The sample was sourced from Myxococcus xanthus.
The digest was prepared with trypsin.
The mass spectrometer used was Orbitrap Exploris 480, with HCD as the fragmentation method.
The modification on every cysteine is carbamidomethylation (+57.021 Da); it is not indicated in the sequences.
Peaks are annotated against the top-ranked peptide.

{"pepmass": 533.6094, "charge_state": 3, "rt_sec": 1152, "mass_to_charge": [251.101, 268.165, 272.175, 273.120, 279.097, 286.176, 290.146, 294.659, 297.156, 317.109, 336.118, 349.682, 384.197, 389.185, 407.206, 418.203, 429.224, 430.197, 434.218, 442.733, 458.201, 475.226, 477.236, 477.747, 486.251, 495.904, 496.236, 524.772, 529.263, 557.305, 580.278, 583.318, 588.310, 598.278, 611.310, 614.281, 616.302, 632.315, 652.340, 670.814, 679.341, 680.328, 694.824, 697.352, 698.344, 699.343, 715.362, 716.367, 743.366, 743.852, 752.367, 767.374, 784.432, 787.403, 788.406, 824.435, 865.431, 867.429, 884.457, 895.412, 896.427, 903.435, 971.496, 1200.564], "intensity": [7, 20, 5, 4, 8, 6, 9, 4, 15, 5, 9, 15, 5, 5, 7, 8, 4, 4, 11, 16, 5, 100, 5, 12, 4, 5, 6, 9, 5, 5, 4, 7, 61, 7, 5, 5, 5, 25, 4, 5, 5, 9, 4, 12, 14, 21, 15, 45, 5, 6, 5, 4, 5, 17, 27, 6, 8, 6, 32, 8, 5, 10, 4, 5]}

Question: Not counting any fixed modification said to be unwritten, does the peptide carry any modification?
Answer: Modifications to report: none.

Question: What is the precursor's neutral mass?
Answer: Mass (neutral) 1597.806 Da, computed as (m/z − 1.00728) × 3.

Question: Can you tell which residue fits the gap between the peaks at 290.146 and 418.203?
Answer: The step is 128.057; glutamine (Q) has residue mass 128.059 and matches it.

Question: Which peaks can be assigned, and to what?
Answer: 290.146 y2, 418.203 y3, 475.226 y4, 588.310 y5, 294.659 y5^2+, 716.367 y6, 787.403 y7, 884.457 y8, 442.733 y8^2+, 971.496 y9, 486.251 y9^2+, 1200.564 y11, 286.176 b3, 715.362 b7, 273.120 y2-NH3, 458.201 y4-NH3, 699.343 y6-NH3, 349.682 y6-H2O^2+, 867.429 y8-NH3, 434.218 y8-NH3^2+, 268.165 b3-H2O, 697.352 b7-H2O, 297.156 int PAQ, 317.109 int DNS, 430.197 int LDNS

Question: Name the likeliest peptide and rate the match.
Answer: VSVLDNSPAQLGQDR
Certainty: confident
Other possibilities: none in contention